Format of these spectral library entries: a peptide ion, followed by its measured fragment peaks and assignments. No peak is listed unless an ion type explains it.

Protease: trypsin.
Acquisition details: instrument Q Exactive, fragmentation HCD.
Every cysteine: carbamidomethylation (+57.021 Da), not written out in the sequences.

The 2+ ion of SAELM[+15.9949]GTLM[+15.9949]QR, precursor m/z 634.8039
101.072, 7% (immonium Q)
102.056, 16% (immonium E)
131.082, 36% (a2)
158.092, 9% (y1-NH3)
159.077, 62% (b2)
175.119, 49% (y1)
197.129, 7% (int(TL-H2O))
215.139, 14% (int(TL))
243.134, 12% (int(EL))
261.128, 10% (int(LM[+15.9949]))
288.119, 79% (b3)
303.179, 16% (y2)
314.171, 13% (int(AEL))
383.194, 7% (b4-H2O)
401.204, 19% (b4)
402.708, 7% (y7-CH4SO++)
425.698, 9% (y7-H2O++)
434.705, 12% (y7++)
450.213, 19% (y3)
459.251, 11% (y8-CH4SO++)
491.246, 18% (y8++)
530.225, 8% (b5-H2O)
563.299, 25% (y4)
602.805, 15% (p-CH4SO++)
657.369, 30% (y6-CH4SO)
664.350, 12% (y5)
721.367, 100% (y6)
804.404, 40% (y7-CH4SO)
868.403, 55% (y7)
917.489, 14% (y8-CH4SO)
981.492, 17% (y8)
1110.540, 7% (y9)
Certainty: confident, 99%

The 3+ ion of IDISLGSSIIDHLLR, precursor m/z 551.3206
171.113, 3% (int(LG))
175.119, 17% (y1)
201.123, 99% (a2)
229.118, 88% (b2)
258.145, 10% (int(SLG))
288.203, 13% (y2)
298.140, 16% (int(DIS-H2O))
314.208, 4% (a3)
316.151, 19% (int(DIS))
342.202, 10% (b3)
345.177, 11% (int(SLGS))
383.732, 7% (y6++)
401.288, 10% (y3)
411.224, 23% (b4-H2O)
429.235, 12% (b4)
440.275, 7% (y7++)
483.790, 14% (y8++)
518.302, 3% (y9-H2O++)
527.305, 21% (y9++)
538.348, 38% (y4)
546.813, 12% (y10-H2O++)
555.817, 92% (y10++)
603.355, 6% (y11-H2O++)
612.358, 57% (y11++)
646.869, 13% (y12-H2O++)
653.373, 47% (y5)
655.875, 100% (y12++)
703.413, 4% (y13-H2O++)
712.417, 34% (y13++)
760.923, 4% (y14-H2O++)
766.457, 70% (y6)
769.930, 28% (y14++)
879.540, 22% (y7)
966.573, 25% (y8)
1053.604, 20% (y9)
1092.623, 5% (y10-H2O)
1110.627, 65% (y10)
1223.704, 8% (y11)
1310.744, 10% (y12)
Certainty: confident, 99%